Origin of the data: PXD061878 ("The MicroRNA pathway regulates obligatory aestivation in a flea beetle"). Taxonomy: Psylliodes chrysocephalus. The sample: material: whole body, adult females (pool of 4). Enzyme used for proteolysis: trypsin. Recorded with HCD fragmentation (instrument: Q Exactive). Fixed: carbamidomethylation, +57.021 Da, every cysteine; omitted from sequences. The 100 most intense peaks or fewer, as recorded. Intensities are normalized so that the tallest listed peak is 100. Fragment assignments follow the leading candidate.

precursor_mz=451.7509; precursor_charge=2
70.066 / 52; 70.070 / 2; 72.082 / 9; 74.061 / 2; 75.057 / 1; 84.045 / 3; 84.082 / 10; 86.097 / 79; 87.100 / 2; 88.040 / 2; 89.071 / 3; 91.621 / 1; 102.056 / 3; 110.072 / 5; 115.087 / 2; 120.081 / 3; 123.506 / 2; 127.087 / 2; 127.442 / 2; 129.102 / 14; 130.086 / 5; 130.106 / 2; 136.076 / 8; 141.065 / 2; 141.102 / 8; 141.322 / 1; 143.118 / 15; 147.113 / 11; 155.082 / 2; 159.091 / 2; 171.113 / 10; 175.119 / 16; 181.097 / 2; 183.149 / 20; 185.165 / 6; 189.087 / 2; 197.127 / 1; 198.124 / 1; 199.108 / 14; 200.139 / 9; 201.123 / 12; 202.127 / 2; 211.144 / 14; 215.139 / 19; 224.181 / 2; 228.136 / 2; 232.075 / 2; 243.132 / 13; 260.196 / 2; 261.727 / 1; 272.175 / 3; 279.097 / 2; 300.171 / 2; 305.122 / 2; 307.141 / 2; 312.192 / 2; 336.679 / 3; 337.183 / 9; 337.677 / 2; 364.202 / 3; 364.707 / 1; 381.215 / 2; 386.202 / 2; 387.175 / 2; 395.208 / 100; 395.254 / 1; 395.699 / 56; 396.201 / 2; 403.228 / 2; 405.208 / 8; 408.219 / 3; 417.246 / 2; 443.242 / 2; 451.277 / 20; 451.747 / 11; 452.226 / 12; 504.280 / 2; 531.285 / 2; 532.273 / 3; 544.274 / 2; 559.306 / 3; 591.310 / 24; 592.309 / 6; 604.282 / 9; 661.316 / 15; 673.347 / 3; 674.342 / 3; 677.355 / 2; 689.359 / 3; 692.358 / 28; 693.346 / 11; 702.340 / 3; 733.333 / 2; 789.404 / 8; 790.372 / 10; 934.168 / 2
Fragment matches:
175.119,y1+ +R
405.208,y3+ +TE
504.280,y4+ +V
591.310,y5+ +S
692.358,y6+ +T
789.404,y7+ +P
395.208,y7++
211.144,b2+ +LP
312.192,b3+ +T
674.342,y6-H2O+
337.677,y6-H2O++
386.202,y7-H2O++
381.215,b4-H2O+
183.149,a2+
443.242,precursor-NH3++
171.113,int PT-CO
181.097,int PT-H2O
189.087,int TS
199.108,int PT
201.123,int VT
70.066,imm P
72.082,imm V
74.061,imm T
84.045,imm E-H2O
86.097,imm L/I
102.056,imm E
87.100,imm L/I isotope
202.127,int VT isotope
592.309,y5+ isotope
Suggested sequence: LPTSVTER 99%
Chemical formula: C38H67N11O14 | Explained intensity: 54% | Bond coverage: 6 of 7 | From protein: C-1-tetrahydrofolate synthase, cytoplasmic (PSYICH_LOCUS15104, A0A9P0GLG2) | Observed mass: 901.487 Da | Order not fixed by the main ion series: T6-E7